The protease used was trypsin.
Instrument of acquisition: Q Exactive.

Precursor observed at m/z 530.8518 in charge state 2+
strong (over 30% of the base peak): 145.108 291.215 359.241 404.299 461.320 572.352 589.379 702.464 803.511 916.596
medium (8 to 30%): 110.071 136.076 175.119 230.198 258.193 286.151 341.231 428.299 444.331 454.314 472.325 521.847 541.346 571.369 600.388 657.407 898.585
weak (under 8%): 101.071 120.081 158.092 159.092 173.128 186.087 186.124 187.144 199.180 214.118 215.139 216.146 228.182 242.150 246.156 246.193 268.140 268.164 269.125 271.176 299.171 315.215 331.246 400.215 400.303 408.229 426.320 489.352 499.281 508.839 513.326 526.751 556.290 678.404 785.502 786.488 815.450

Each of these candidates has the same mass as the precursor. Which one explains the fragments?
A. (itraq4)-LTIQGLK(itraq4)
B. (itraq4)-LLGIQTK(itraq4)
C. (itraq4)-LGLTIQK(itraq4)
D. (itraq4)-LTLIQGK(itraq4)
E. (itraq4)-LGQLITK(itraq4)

Candidate A. Count of matched b and y ions: 11 for A, 4 for B, 5 for C, 7 for D and 4 for E.

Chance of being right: 99%
Identified fragments: 291.22 y1+, 404.30 y2+, 461.32 y3+, 589.38 y4+, 702.46 y5+, 803.51 y6+, 258.19 b1+, 359.24 b2+, 472.33 b3+, 600.39 b4+, 657.41 b5+, 571.37 y4-H2O+, 572.35 y4-NH3+, 785.50 y6-H2O+, 786.49 y6-NH3+, 341.23 b2-H2O+, 454.31 b3-H2O+, 230.20 a1+, 331.25 a2+, 444.33 a3+, 521.85 parent-H2O++, 158.09 int QG-CO, 186.09 int QG, 187.14 int TI-CO, 215.14 int TI, 242.15 int IQ, 299.17 int IQG, 101.07 imm. Q, 145.11 tag ion